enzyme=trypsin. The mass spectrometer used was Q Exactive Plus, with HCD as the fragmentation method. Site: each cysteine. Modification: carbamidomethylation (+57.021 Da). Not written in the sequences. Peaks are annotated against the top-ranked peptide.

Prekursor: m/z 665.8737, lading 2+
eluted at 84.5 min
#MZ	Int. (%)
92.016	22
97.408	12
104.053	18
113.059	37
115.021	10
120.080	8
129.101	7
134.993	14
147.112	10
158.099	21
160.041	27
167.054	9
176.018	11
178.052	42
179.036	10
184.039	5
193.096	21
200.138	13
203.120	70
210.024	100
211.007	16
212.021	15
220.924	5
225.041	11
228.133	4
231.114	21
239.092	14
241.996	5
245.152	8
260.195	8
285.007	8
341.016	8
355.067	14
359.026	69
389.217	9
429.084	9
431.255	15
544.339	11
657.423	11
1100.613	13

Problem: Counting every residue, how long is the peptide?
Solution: 13 residues long.

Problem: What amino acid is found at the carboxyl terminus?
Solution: Lysine, K.

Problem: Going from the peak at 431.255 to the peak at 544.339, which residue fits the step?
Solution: The two peaks differ by 113.084; this matches leucine or isoleucine (L/I), residue mass 113.084.

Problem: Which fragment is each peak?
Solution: 147.112 is y1 +K | 260.195 is y2 +L | 431.255 is y4 +GN | 544.339 is y5 +L | 657.423 is y6 +L | 1100.613 is y11 | 231.114 is b2 +MV | 129.101 is y1-H2O | 203.120 is a2 | 104.053 is imm(M)

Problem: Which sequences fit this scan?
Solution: MVEGSGLLLGNLK
Match probability: 99%

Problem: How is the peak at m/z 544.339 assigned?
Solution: What appears at m/z 544.339 is y5, namely the last 5 residues (LGNLK), charge 1+.

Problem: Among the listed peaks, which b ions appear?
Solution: b2.